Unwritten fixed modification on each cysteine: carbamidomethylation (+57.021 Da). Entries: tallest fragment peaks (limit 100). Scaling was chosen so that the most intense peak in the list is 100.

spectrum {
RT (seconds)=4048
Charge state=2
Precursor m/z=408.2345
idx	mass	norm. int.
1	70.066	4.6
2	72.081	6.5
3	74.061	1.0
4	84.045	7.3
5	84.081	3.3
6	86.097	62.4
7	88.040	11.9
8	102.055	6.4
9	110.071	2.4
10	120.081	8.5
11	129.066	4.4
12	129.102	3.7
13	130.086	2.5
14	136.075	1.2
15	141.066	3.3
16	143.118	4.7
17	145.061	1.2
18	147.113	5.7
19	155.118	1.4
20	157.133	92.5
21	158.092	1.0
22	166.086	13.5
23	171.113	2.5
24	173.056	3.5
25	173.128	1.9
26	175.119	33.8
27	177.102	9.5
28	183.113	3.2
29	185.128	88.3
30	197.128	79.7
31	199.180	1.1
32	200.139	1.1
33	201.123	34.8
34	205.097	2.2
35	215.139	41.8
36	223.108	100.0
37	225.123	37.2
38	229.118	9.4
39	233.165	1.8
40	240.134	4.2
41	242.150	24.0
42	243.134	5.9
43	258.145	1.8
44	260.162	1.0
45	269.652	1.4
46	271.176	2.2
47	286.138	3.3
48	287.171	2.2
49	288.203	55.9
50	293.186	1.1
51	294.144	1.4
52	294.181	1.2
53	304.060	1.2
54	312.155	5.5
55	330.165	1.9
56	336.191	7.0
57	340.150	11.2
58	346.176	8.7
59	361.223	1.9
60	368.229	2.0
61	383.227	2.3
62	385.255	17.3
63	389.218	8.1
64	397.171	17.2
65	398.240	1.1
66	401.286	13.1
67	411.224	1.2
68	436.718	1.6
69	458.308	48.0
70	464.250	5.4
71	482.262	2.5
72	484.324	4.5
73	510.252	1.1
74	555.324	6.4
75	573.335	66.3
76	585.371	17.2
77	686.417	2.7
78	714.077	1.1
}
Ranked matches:
  ELDGLLR (99%)
Mods: none
Elemental formula: C35H62N10O12
Precursor error: -0.5 ppm
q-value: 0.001
From protein: Proteasome subunit beta (CNAG_01957, J9VUK6)
Residues: 111-117
Order not fixed by the main ion series: none
Peak assignments:
84.045 → imm E-18
86.097 → imm L/I
88.040 → imm D
102.055 → a1
158.092 → y1-17
175.119 → y1
215.139 → a2
225.123 → b2-18
243.134 → b2
271.176 → y2-17
286.138 → internal LDG
287.171 → y5^2
288.203 → y2
330.165 → a3
340.150 → b3-18
397.171 → b4-18
401.286 → y3
458.308 → y4
510.252 → b5-18
555.324 → y5-18
573.335 → y5
686.417 → y6

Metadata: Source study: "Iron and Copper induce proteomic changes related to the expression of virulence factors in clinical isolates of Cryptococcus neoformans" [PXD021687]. Source species: Cryptococcus neoformans VNI. Protease used: trypsin. The mass spectrometer was Q Exactive HF.